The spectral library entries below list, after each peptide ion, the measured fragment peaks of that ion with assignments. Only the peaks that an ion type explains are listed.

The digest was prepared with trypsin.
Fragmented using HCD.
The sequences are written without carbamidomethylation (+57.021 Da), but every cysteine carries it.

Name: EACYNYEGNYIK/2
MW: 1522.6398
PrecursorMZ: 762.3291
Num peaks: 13
129.103 41 y1-H2O
130.087 29 y1-NH3
133.043 100 imm. C(cam)
136.076 46 imm. Y
147.113 53 y1
260.198 27 y2
343.108 96 b3-H2O
361.120 29 b3
594.324 57 y5
723.369 57 y6
886.427 58 y7
1000.471 73 y8
1163.552 58 y9
Probability: 0.99

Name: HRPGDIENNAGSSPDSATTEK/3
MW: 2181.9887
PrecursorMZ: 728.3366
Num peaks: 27
110.071 10 imm. H
277.143 18 b2-NH3
282.139 15 b5++
294.167 54 b2
403.199 10 b7++
424.702 33 y8++
460.222 33 b8++
478.253 12 y4
508.734 18 b9-NH3++
517.244 73 b9++
552.763 39 b10++
563.270 27 b5
572.767 20 b11-NH3++
581.275 23 b11++
624.795 13 b12++
636.321 26 y6
659.305 11 b13-H2O++
722.670 16 precursor-NH3+++
751.356 11 y7
805.400 25 b7
848.402 100 y8
919.443 22 b8
935.429 43 y9
1022.461 26 y10
1061.482 11 y11-H2O
1079.487 86 y11
1150.530 12 y12
Probability: 0.99